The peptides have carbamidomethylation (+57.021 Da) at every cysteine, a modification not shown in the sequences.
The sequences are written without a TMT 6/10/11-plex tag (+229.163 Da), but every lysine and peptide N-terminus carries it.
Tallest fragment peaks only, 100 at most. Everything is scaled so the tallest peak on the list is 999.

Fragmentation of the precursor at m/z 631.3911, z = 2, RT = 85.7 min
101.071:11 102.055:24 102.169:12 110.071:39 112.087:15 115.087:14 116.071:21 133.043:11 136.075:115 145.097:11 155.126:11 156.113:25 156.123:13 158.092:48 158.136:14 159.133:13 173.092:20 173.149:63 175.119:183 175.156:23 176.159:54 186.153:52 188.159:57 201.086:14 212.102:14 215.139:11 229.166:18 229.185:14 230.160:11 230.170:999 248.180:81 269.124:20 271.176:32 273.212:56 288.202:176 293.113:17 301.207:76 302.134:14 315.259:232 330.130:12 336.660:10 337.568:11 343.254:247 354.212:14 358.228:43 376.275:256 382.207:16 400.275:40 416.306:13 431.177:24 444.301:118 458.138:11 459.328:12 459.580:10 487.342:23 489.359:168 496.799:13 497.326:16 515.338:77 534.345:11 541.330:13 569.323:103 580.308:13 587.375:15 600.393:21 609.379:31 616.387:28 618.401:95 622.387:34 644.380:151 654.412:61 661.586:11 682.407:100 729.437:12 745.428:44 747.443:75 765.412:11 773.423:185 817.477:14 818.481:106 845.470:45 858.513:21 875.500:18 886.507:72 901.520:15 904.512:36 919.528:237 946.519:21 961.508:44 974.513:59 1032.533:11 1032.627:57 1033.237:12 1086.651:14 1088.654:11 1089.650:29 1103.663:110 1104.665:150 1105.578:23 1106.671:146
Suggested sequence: LTAEELK
Match probability: 0.50
Next best: ITAEELK [0.30]; ITAEEIK [0.15]
The sequence fits with Ile and with Leu.
Measured neutral mass: 1260.768 Da
Ions assigned, taking the likeliest candidate: 230.170 (cleaved tag), 376.275 (y1), 343.254 (b1), 919.528 (y6), 315.259 (a1), 773.423 (b5), 489.359 (y2), 644.380 (b4), 444.301 (b2), 818.481 (y5), 618.401 (y3), 515.338 (b3), 747.443 (y4), 886.507 (b6), 745.428 (a5), 622.387 (precursor-H2O²⁺), 616.387 (a4), 102.055 (imm E), 431.177 (int(TAEE)), 487.342 (a3), 600.393 (y3-H2O), 858.513 (a6), 497.326 (b3-H2O), 901.520 (y6-H2O), 302.134 (int(TAE)), 416.306 (a2), 729.437 (y4-H2O), 330.130 (int(AEE))

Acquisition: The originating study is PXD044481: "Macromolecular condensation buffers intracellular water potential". Species of origin: Mus musculus. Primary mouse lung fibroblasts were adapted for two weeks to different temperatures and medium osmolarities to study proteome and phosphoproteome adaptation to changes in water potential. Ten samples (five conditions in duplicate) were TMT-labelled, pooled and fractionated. Conditions of this sample: material: primary lung fibroblasts; tmt channels: control, hypoosmotic, hyperosmotic, low temperature, high temperature (duplicates) mixed in one run. The peptides come from proteins digested with trypsin. Measured on Q Exactive (HCD).